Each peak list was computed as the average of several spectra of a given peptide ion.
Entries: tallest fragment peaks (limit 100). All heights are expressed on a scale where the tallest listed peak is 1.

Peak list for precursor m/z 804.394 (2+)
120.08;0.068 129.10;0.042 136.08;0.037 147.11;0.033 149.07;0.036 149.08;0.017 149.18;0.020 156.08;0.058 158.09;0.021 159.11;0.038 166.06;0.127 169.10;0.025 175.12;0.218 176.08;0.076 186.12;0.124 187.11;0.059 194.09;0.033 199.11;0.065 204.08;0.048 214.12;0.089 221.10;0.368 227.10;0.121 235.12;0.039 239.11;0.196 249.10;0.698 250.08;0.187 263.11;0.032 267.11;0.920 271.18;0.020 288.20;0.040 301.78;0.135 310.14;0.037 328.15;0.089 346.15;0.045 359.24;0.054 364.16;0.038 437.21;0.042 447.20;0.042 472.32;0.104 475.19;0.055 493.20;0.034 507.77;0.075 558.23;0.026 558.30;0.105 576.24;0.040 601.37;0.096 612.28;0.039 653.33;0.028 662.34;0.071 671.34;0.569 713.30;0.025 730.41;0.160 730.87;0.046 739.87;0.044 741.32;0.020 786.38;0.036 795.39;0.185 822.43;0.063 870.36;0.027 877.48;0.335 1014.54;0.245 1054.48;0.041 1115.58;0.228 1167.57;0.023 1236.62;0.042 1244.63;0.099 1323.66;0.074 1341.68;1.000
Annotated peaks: 175.12 is y1 +R, 288.20 is y2 +L, 359.24 is y3 +A, 472.32 is y4 +L, 601.37 is y5 +E, 730.41 is y6 +E, 877.48 is y7 +F, 1014.54 is y8 +H, 507.77 is y8++, 1115.58 is y9 +T, 558.30 is y9++, 1244.63 is y10 +E, 1341.68 is y11 +P, 671.34 is y11++, 739.87 is y12++ +H, 267.11 is b2 +EH, 364.16 is b3 +P, 493.20 is b4 +E, 158.09 is y1-NH3, 271.18 is y2-NH3, 1323.66 is y11-H2O, 662.34 is y11-H2O++, 730.87 is y12-H2O++, 249.10 is b2-H2O, 346.15 is b3-H2O, 475.19 is b4-H2O, 576.24 is b5-H2O, 713.30 is b6-H2O, 239.11 is a2, 795.39 is p-H2O++, 199.11 is int PE-CO, 227.10 is int PE, 235.12 is int HP, 310.14 is int PET-H2O, 328.15 is int PET, 612.28 is int PETHF, 741.32 is int PETHFE, 120.08 is immonium F
Call: EHPETHFEELALR 0.99
Mods: none
Calculated mass: 1606.7740 Da
Matched intensity: 76%
Protein: Bifunctional aldehyde-alcohol dehydrogenase AdhE (adhE, P0A9Q7)
Residues: 560-572
Taxon: Escherichia coli

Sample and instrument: The analysed material came from Escherichia coli. Fragmentation was carried out by HCD.